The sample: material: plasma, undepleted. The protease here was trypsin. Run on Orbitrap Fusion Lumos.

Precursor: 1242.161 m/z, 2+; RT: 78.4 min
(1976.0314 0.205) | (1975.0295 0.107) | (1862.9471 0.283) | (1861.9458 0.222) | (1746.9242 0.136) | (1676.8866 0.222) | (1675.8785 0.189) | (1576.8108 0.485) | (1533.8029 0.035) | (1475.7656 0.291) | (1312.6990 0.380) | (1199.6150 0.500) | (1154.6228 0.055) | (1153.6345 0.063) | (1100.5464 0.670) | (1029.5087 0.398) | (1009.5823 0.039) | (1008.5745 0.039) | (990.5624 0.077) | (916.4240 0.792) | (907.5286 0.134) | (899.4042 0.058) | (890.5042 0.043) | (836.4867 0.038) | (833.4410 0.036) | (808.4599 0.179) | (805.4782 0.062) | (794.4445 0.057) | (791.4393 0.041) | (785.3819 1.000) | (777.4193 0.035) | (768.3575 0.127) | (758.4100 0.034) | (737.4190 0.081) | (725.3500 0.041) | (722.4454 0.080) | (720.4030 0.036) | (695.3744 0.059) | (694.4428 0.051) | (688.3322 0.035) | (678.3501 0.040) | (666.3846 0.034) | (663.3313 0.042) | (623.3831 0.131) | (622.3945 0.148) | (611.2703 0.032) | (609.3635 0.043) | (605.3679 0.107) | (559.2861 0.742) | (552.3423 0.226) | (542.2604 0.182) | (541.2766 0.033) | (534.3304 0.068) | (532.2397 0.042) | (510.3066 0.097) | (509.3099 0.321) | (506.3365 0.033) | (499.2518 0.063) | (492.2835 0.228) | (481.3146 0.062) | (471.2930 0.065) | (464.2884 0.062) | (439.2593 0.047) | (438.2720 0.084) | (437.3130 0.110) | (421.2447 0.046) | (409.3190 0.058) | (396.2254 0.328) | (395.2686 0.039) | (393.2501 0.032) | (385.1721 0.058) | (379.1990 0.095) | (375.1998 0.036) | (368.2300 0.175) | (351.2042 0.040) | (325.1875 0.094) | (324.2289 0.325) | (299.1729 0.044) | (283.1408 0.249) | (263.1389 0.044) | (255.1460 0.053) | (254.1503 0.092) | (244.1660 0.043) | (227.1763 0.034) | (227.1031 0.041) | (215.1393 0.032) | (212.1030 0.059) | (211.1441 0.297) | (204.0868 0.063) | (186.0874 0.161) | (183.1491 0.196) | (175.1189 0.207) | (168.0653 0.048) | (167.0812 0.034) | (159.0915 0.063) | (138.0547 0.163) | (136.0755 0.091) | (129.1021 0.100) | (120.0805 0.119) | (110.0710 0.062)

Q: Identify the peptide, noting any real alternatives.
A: ANPLLIDAVTYLVALMPEPSAER (confidence 99%)

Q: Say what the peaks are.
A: Imm-Y at 136.0755, y1+ at 175.1189, int. PL-CO at 183.1491, b2+ at 186.0874, int. PL at 211.1441, int. NP at 212.1030, int. PE at 227.1031, int. LL at 227.1763, a3+ at 255.1460, b3+ at 283.1408, int. PLL at 324.2289, int. NPL at 325.1875, a4+ at 368.2300, y3+ at 375.1998, b4-NH3+ at 379.1990, int. EPSA at 385.1721, b4+ at 396.2254, int. PLLI at 437.3130, int. NPLL at 438.2720, a5+ at 481.3146, b5-NH3+ at 492.2835, b5+ at 509.3099, y5-H2O+ at 541.2766, y5-NH3+ at 542.2604, int. PLLID at 552.3423, y5+ at 559.2861, b6-NH3+ at 605.3679, int. PEPSAE at 611.2703, b6+ at 622.3945, int. PLLIDA at 623.3831, y6+ at 688.3322, b7-NH3+ at 720.4030, b7+ at 737.4190, y7-NH3+ at 768.3575, y7+ at 785.3819, b8-NH3+ at 791.4393, b8+ at 808.4599, b9-NH3+ at 890.5042, y8-NH3+ at 899.4042, b9+ at 907.5286, y8+ at 916.4240, b10-H2O+ at 990.5624, b10+ at 1008.5745, b10+ iso1 at 1009.5823, y9+ at 1029.5087, y10+ at 1100.5464, b11-H2O+ at 1153.6345, b11-NH3+ at 1154.6228, y11+ at 1199.6150, y12+ at 1312.6990, y13+ at 1475.7656, y14+ at 1576.8108, y15+ at 1675.8785, y15+ iso1 at 1676.8866, y16+ at 1746.9242, y17+ at 1861.9458, y17+ iso1 at 1862.9471, y18+ at 1975.0295, y18+ iso1 at 1976.0314

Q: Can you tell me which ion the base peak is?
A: m/z 785.3819 is y7+: the last 7 residues (PEPSAER), charge 1+.